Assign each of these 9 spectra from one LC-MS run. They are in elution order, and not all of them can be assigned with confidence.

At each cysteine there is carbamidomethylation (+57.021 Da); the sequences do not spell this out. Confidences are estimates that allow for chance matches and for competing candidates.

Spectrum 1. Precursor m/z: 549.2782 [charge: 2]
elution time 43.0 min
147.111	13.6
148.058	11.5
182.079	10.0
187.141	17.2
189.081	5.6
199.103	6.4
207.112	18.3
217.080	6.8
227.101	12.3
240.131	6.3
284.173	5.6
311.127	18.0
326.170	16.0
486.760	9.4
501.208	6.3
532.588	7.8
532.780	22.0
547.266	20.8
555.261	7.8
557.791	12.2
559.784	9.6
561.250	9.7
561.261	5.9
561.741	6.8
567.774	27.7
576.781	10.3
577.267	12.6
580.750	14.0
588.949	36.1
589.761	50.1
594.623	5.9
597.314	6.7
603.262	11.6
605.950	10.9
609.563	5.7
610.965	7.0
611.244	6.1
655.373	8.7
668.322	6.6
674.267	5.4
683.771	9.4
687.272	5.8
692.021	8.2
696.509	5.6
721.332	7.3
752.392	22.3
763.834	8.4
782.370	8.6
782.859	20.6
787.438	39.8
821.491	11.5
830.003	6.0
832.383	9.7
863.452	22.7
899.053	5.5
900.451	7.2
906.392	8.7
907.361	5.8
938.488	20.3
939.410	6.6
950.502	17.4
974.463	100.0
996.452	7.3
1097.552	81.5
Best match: AYVKPEVYE
Posterior probability: 0.90
Lower-ranked matches: none
Explained intensity: 22%
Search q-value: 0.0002
Precursor neutral mass: 1096.542 Da
Identified fragments:
148.06  y1
207.11  a2
311.13  y2
787.44  b7
863.45  y7
950.50  b8
1097.55  p

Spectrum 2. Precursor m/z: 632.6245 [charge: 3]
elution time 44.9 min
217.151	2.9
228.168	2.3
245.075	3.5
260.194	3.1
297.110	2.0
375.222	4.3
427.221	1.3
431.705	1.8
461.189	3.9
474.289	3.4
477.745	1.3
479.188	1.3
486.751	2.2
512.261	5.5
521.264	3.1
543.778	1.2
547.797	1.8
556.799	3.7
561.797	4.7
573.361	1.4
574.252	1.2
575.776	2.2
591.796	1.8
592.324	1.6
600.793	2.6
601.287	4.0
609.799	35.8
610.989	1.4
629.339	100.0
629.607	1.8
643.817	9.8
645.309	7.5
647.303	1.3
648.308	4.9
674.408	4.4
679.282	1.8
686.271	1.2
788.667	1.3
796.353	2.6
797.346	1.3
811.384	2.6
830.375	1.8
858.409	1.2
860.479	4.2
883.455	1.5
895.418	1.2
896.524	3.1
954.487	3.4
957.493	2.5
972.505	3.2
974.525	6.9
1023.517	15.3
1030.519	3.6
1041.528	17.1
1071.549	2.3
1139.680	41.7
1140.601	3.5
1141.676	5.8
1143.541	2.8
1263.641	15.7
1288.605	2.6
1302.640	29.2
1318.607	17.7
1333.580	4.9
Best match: RDELSQEAHYYAEER
Posterior probability: 0.60
Lower-ranked matches: other 0.40
Precursor neutral mass: 1894.852 Da
Identified fragments:
601.29  b5
830.38  y6
858.41  b7

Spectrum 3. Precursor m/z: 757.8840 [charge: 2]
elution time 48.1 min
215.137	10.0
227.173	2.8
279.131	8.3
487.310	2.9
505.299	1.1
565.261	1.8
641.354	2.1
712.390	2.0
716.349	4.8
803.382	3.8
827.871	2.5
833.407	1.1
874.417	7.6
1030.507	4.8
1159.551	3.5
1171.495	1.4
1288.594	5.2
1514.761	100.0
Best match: LIEEGVASPDDIEK
Posterior probability: 0.90
Lower-ranked matches: none
Explained intensity: 81%
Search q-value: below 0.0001
Precursor neutral mass: 1513.753 Da
Identified fragments:
641.35  b6
712.39  b7
716.35  y6
803.38  y7
874.42  y8
1030.51  y10
1159.55  y11
1288.59  y12
1514.76  p

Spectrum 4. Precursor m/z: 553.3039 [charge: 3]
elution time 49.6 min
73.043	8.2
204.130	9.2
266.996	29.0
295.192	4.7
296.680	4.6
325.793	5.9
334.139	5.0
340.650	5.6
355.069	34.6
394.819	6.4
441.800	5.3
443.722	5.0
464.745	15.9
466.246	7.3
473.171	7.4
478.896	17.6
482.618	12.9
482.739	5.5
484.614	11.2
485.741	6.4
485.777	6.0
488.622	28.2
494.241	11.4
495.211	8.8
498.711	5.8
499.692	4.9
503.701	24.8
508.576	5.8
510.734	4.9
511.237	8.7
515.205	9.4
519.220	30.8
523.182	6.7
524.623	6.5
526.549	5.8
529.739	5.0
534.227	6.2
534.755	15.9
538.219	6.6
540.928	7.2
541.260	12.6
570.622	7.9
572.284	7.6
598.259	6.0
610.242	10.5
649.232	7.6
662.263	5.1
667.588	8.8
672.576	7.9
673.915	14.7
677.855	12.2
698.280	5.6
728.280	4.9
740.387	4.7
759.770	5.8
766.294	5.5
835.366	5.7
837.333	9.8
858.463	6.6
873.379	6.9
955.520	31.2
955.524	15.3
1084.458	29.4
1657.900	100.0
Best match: GIIHGPQPGAVENAIGK
Posterior probability: 0.60
Lower-ranked matches: other 0.40
Precursor neutral mass: 1656.890 Da
Identified fragments:
464.75  b10(2+)
858.46  y9
955.52  y10
1657.90  p

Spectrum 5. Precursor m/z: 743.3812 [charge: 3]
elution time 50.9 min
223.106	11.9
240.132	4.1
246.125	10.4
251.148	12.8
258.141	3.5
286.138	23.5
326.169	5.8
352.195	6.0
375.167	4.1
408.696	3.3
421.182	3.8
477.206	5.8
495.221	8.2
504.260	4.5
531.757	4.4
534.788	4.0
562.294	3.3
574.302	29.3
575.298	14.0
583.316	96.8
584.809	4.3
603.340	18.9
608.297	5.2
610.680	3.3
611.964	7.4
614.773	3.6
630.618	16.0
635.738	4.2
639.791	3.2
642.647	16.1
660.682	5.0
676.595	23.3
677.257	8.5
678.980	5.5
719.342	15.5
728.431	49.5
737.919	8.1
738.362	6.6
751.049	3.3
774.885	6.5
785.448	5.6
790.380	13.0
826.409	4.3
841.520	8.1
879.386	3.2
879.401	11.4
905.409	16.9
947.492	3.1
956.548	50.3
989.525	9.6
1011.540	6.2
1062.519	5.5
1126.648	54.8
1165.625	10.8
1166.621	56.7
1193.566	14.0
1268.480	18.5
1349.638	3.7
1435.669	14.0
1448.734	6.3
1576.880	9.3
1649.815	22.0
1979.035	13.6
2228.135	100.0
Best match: SYPDRPGSIQVENPQGIVSGK
Posterior probability: 0.60
Lower-ranked matches: other 0.40
Precursor neutral mass: 2227.122 Da
Identified fragments:
223.11  a2
785.45  y8
989.53  y19(2+)
1062.52  y20-17(2+)
2228.14  p

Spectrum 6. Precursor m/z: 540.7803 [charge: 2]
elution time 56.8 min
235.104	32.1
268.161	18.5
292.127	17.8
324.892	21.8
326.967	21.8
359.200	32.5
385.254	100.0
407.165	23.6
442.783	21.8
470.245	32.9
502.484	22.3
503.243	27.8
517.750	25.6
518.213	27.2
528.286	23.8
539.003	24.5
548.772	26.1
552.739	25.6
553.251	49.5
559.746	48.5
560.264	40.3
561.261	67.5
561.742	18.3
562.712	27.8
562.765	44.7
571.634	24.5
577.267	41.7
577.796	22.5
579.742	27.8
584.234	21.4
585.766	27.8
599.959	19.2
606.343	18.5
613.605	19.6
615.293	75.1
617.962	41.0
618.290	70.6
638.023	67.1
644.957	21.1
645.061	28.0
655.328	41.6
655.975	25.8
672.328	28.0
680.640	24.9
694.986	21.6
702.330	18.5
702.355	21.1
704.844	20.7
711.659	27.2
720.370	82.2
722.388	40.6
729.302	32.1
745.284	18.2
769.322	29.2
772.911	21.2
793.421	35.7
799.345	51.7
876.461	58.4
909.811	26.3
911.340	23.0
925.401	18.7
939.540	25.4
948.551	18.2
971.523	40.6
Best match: GFGVDFVSPR
Posterior probability: 0.90
Lower-ranked matches: none
Explained intensity: 9%
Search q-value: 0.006
Precursor neutral mass: 1079.546 Da
Identified fragments:
359.20  y3
702.36  y6-18
720.37  y6
876.46  y8

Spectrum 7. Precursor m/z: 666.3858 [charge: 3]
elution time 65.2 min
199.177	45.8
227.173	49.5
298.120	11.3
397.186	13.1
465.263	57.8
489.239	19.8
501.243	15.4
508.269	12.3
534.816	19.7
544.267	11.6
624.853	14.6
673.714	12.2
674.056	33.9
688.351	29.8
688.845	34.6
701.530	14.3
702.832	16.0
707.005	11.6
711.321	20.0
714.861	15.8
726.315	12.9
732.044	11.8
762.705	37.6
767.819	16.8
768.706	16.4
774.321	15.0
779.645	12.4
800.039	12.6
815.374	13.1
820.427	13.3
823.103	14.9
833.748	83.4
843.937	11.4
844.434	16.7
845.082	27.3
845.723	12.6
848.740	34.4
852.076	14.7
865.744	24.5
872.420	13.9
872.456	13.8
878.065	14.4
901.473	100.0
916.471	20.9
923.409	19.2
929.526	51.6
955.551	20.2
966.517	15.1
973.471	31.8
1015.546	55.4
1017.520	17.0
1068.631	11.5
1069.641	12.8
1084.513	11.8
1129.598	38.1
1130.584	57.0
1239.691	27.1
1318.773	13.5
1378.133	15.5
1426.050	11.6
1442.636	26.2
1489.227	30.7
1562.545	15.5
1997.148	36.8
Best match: IAISDKLDVIPGTTLIEAK
Posterior probability: 0.60
Lower-ranked matches: other 0.40
Precursor neutral mass: 1996.136 Da
Identified fragments:
465.26  y9(2+)
534.82  b10(2+)
929.53  y9
955.55  b9
1068.63  b10
1069.64  b10 13C
1239.69  y12-17
1997.15  p

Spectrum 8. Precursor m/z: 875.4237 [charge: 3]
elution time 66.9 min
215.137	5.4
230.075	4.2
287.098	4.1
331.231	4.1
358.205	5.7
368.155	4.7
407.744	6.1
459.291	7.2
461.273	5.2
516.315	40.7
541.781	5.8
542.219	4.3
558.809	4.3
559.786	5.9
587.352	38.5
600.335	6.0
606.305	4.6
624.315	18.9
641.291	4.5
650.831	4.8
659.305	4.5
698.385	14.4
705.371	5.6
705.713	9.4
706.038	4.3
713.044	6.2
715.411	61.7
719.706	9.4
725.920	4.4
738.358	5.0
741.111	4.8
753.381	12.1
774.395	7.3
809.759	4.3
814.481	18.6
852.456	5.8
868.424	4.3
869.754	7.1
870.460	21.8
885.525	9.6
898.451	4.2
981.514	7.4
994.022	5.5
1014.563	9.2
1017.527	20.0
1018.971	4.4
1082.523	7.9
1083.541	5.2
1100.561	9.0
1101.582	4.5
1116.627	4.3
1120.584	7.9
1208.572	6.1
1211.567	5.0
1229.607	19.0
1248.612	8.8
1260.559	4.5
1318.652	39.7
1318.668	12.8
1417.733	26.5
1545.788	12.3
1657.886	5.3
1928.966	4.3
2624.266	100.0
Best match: VAYKPQYISTDFEGTCEDLLFK
Posterior probability: 0.60
Lower-ranked matches: other 0.40
Precursor neutral mass: 2623.249 Da
Identified fragments:
869.75  p-17(3+)
1082.52  y9
1211.57  y10
1248.61  b11-18
2624.27  p

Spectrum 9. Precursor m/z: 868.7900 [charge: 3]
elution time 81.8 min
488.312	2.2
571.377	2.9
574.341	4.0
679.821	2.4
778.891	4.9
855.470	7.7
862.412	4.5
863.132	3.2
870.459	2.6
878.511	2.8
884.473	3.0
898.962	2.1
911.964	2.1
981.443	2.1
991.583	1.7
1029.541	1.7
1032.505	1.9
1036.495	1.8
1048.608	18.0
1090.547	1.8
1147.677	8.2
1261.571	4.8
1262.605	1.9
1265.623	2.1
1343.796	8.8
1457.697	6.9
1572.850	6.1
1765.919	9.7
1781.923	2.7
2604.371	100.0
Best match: SGMGESTVIGLGGDPVVGLNYIDILK
Posterior probability: 0.90
Lower-ranked matches: none
Explained intensity: 76%
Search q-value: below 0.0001
Precursor neutral mass: 2603.348 Da
Identified fragments:
488.31  y4
574.34  y10(2+)
862.41  b9
878.51  y7
991.58  y8
1032.51  b11
1048.61  y9
1147.68  y10
1261.57  b14
1343.80  y12
1457.70  b16
1572.85  y15
2604.37  p

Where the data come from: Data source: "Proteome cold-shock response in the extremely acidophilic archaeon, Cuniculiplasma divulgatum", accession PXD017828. Origin (species): Cuniculiplasma divulgatum. Cells bead-beaten in ammonium bicarbonate with protease inhibitors; RapiGest denaturation, DTT/iodoacetamide, overnight trypsin digestion; glycophosphorylase B standard spiked; nanoACQUITY UPLC with SYNAPT G2-Si label-free quantification. Sample details: strain: S5 (JCM 30642T); material: cells; medium: modified DSMZ medium 88. enzyme=trypsin.